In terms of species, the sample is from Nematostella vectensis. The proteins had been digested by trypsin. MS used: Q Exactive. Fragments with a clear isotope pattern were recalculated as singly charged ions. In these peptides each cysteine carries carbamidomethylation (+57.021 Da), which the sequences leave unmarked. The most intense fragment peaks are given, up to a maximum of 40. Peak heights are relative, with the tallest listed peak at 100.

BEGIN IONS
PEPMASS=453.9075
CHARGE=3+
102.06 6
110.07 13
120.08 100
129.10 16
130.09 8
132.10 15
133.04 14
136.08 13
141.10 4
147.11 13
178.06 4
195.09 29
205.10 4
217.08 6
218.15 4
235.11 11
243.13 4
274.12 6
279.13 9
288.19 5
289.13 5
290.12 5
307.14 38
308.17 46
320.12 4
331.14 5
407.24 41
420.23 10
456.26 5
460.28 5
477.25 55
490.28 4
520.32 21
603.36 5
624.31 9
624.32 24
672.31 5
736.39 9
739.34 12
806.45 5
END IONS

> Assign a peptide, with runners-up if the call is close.
GHIVLTDFGLCK
Est. probability: 99%

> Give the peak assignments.
147.11	y1
307.14	y2
420.23	y3
477.25	y4
624.32	y5
739.34	y6
195.09	b2
308.17	b3
407.24	b4
520.32	b5
736.39	b7
129.10	y1-H2O
130.09	y1-NH3
289.13	y2-H2O
290.12	y2-NH3
603.36	b6-H2O
205.10	int(FG)
217.08	int(TD)
274.12	int(LC)
320.12	int(DFG)
331.14	int(GLC)
110.07	immonium H
120.08	immonium F
133.04	immonium C(cam)

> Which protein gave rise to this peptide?
Uncharacterized protein (NEMVEDRAFT_v1g115630, A7SEW2), residues 210 to 221.